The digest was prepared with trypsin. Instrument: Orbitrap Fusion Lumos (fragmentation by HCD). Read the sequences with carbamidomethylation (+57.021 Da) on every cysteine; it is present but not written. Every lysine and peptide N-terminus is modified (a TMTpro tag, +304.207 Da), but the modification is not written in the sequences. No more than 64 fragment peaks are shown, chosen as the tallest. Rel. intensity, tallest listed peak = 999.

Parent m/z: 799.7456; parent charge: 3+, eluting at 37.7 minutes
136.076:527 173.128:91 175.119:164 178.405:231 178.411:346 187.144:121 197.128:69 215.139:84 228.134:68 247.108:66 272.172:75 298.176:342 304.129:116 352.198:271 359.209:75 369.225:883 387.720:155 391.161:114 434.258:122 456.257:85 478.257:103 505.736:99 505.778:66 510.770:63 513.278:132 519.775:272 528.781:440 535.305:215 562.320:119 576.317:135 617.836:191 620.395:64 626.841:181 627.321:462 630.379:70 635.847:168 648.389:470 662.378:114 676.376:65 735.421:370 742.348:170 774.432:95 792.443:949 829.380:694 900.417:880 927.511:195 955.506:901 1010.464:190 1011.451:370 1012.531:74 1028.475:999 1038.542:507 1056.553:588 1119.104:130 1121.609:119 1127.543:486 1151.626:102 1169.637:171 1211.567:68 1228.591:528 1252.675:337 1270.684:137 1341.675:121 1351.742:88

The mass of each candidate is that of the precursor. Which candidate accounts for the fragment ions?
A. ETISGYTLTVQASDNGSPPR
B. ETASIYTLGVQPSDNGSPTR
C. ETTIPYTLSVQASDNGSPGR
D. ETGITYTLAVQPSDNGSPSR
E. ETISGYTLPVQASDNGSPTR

Choice A (ETISGYTLTVQASDNGSPPR). Matched b and y ion counts: 22 for A, 3 for B, 3 for C, 4 for D and 11 for E.

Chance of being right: 0.99
Peak assignments: imm(Y) at 136.08; y1 at 175.12; internal TI-CO at 187.14; internal TI-H2O at 197.13; internal TI at 215.14; internal VQ at 228.13; y2 at 272.17; y3-NH3 at 352.20; y3 at 369.23; b1 at 434.26; y4 at 456.26; y10-H2O++ at 505.74; y5 at 513.28; b2 at 535.31; a3 at 620.40; y6 at 627.32; b3-H2O at 630.38; b3 at 648.39; b4 at 735.42; y7 at 742.35; b5-H2O at 774.43; b5 at 792.44; y8 at 829.38; y9 at 900.42; a6 at 927.51; b6 at 955.51; y10-H2O at 1010.46; y10-NH3 at 1011.45; y10 at 1028.48; b7-H2O at 1038.54; b7 at 1056.55; y11 at 1127.54; b8-H2O at 1151.63; b8 at 1169.64; y12-NH3 at 1211.57; y12 at 1228.59; b9-H2O at 1252.68; b9 at 1270.68; y13 at 1341.68; b10-H2O at 1351.74